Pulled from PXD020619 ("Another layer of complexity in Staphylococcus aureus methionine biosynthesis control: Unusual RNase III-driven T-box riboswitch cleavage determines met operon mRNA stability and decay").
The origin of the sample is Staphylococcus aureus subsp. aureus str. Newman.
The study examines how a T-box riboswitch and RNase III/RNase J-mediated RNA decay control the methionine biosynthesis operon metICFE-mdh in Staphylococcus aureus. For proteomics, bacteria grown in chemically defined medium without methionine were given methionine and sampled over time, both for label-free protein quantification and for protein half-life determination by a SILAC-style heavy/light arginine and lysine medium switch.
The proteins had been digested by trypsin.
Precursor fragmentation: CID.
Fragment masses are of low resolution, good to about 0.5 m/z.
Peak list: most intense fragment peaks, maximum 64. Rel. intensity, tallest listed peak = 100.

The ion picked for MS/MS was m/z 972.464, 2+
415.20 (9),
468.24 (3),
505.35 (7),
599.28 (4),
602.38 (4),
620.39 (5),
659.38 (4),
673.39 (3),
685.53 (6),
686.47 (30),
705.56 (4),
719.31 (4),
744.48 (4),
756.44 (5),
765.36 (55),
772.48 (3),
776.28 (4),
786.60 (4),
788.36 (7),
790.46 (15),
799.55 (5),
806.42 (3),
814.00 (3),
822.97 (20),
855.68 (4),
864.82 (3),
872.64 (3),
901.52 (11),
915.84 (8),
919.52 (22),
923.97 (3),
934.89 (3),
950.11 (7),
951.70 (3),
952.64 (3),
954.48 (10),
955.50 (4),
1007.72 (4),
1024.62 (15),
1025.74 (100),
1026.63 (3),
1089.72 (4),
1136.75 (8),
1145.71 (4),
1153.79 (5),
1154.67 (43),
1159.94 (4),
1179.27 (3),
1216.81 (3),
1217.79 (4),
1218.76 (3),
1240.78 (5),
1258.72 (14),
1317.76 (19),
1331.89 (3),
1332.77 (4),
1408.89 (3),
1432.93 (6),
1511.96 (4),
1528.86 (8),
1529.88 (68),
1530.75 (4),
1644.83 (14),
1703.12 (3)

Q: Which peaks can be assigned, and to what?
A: 1025.74 y9 | 1529.88 y13 | 765.36 y13^2 | 1154.67 y10 | 686.47 y6 | 919.52 b8 | 822.97 y14^2 | 1317.76 y11 | 790.46 b7 | 1258.72 b11 | 1644.83 y14 | 901.52 b8-H2O | 415.20 b4 | 1136.75 y10-H2O | 799.55 y7 | 1240.78 b11-H2O | 1007.72 y9-H2O | 1145.71 b10 | 659.38 y11^2 | 1530.75 y13 13C | 872.64 y15^2 | 772.48 b7-H2O | 468.24 y4-H2O | 1026.63 y9 13C

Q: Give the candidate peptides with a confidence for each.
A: {"ISVDPDYEPEISIEDSK[Label:13C(6)15N(2)]": "confident"}

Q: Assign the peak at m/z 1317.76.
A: m/z 1317.76 is assigned as y11, that is, the last 11 residues (YEPEISIEDSK), charge 1+.

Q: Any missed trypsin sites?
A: None.